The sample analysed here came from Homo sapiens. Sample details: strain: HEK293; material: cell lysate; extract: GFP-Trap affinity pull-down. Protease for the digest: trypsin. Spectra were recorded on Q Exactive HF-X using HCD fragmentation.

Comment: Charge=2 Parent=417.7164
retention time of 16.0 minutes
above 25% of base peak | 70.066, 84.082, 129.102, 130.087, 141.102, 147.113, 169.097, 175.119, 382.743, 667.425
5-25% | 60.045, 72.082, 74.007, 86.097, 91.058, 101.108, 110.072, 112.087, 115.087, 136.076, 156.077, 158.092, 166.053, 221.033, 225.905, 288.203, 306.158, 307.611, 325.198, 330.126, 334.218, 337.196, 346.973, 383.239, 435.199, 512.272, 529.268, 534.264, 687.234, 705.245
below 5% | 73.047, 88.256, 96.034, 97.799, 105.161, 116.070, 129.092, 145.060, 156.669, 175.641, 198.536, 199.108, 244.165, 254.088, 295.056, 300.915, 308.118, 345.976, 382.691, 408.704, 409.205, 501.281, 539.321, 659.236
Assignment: SGRVEMR (confidence 0.90)
Modifications: none
Chemical formula: C32H59N13O11S
Explained intensity: 12%
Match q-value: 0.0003
Source protein: Kelch-like protein 11 (KLHL11, Q9NVR0)
Taxon: Homo sapiens
Stretches of unproven order: S1-G2
Peak assignments: 60.05 -> a1, 72.08 -> Imm-V, 112.09 -> Imm-R-NH3, 145.06 -> b2, 158.09 -> y1-NH3, 175.12 -> y1, 306.16 -> y2, 408.70 -> precursor-H2O^2, 409.21 -> precursor-NH3^2, 435.20 -> y3, 529.27 -> b5, 534.26 -> y4